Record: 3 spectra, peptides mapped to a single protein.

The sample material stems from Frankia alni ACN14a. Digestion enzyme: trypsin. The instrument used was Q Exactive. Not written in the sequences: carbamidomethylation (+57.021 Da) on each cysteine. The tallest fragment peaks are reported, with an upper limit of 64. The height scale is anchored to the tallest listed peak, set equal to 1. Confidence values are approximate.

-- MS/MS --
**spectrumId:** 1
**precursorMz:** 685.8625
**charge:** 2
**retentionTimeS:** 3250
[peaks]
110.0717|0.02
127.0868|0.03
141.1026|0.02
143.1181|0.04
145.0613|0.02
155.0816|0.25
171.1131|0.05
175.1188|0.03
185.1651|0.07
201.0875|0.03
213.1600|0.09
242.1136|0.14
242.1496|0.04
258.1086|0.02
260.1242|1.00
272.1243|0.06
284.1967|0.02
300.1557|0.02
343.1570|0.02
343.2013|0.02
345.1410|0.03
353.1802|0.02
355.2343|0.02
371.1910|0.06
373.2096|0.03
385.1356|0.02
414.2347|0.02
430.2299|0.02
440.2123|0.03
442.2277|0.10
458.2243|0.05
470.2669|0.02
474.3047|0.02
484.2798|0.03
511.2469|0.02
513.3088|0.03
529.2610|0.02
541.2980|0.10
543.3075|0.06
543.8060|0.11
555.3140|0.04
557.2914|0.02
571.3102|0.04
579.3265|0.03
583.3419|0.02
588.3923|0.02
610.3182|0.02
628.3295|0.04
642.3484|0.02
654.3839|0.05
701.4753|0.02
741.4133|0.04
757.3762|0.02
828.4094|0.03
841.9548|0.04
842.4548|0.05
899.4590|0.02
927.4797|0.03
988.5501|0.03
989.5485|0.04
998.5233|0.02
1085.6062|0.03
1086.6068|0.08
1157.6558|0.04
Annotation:
260.1242,y3
373.2096,y4
171.1131,b2
242.1496,b3
371.1910,b4
442.2277,b5
541.2980,b6
654.3839,b7
741.4133,b8
927.4797,b10
998.5233,b11
145.0613,y2-H2O
242.1136,y3-H2O
353.1802,b4-H2O
143.1181,a2
414.2347,a5
127.0868,int(PG-CO)
155.0816,int(PG)
185.1651,int(VL-CO)
201.0875,int(AE)
213.1600,int(VL)
258.1086,int(GEA)
272.1243,int(AEA)
284.1967,int(AVL)
300.1557,int(VAE)
345.1410,int(SGEA)
Candidates:
#1 AVAEAVLSGEALPGS | confident

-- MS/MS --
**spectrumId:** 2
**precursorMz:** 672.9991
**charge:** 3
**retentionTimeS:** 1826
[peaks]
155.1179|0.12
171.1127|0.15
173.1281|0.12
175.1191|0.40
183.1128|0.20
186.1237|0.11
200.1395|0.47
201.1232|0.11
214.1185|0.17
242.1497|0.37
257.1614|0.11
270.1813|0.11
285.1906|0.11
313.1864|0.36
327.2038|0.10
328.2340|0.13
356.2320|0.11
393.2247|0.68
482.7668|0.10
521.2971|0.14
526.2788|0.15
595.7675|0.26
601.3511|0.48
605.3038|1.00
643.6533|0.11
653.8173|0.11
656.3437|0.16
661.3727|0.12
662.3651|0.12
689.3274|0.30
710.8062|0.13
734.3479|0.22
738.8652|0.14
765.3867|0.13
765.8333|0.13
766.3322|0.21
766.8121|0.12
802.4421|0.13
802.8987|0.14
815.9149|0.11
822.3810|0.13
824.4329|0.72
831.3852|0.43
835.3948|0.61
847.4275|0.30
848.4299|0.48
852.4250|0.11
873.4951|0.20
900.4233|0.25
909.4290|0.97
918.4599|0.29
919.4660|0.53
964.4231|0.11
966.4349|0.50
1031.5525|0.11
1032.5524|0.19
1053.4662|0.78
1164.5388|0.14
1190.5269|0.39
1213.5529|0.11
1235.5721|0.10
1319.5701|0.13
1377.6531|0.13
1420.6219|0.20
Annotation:
175.1191,y1
393.2247,y3
605.3038,y5
734.3479,y6
835.3948,y7
966.4349,y8
1053.4662,y9
1190.5269,y10
595.7675,y10^2
1319.5701,y11
1420.6219,y12
710.8062,y12^2
831.3852,y14^2
909.4290,y16^2
200.1395,b2
257.1614,b3
356.2320,b4
482.7668,b9^2
526.2788,b10^2
765.8333,y13-H2O^2
766.3322,y13-NH3^2
822.3810,y14-H2O^2
900.4233,y16-H2O^2
183.1128,b2-NH3
328.2340,a4
186.1237,int(KG)
270.1813,int(GVL)
285.1906,int(KGV)
Candidates:
#1 AKGVLQTEHSMTEPDAFR | confident
Probable co-eluting peptide: VAAALAGEGVTAGTR [z=2] - b2 171.1127, b3 242.1497, b4 313.1864, y9 847.4275, y10 918.4599, y11 1031.5525

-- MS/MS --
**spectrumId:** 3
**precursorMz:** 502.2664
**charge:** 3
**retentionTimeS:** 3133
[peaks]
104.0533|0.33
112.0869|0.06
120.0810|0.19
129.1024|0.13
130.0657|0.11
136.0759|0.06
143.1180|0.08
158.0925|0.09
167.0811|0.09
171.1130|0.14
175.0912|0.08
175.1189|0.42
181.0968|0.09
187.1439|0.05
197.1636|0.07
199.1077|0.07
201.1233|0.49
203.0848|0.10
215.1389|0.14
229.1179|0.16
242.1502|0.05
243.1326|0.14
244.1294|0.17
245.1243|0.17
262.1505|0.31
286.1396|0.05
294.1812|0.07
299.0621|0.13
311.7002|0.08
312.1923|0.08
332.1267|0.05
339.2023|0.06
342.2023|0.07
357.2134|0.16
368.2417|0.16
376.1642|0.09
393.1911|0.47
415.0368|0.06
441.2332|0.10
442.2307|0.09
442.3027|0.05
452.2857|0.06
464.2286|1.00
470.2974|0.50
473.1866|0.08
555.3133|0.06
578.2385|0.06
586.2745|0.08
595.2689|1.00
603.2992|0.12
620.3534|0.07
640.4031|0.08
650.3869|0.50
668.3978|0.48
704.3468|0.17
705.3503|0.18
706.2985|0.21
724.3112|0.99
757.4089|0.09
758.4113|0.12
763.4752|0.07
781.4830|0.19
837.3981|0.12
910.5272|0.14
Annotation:
175.1189,y1
262.1505,y2
393.1911,y3
464.2286,y4
595.2689,y5
724.3112,y6
837.3981,y7
244.1294,b2
357.2134,b3
470.2974,b4
668.3978,b6
781.4830,b7
910.5272,b8
158.0925,y1-NH3
245.1243,y2-NH3
376.1642,y3-NH3
578.2385,y5-NH3
706.2985,y6-H2O
339.2023,b3-H2O
452.2857,b4-H2O
650.3869,b6-H2O
763.4752,b7-H2O
442.3027,a4
640.4031,a6
171.1130,int(PT-CO)
175.0912,int(MA-CO)
181.0968,int(PT-H2O)
187.1439,int(TI-CO)
199.1077,int(PT)
201.1233,int(DL-CO)
203.0848,int(MA)
215.1389,int(TI)
229.1179,int(DL)
243.1326,int(IE)
294.1812,int(LPT-H2O)
312.1923,int(LPT)
332.1267,int(EMA)
342.2023,int(DLL)
441.2332,int(PTIE)
104.0533,imm(M)
112.0869,imm(R-NH3)
Candidates:
#1 KDLLPTIEMAMSR | confident

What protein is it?
Transcriptional regulatory protein PdtaR (FRAAL4619, Q0RGX5).

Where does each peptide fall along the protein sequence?
KDLLPTIEMAMSR (114-126), AKGVLQTEHSMTEPDAFR (153-170), AVAEAVLSGEALPGS (185-199).

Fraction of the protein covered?
Covered residues: 46/199 (23%).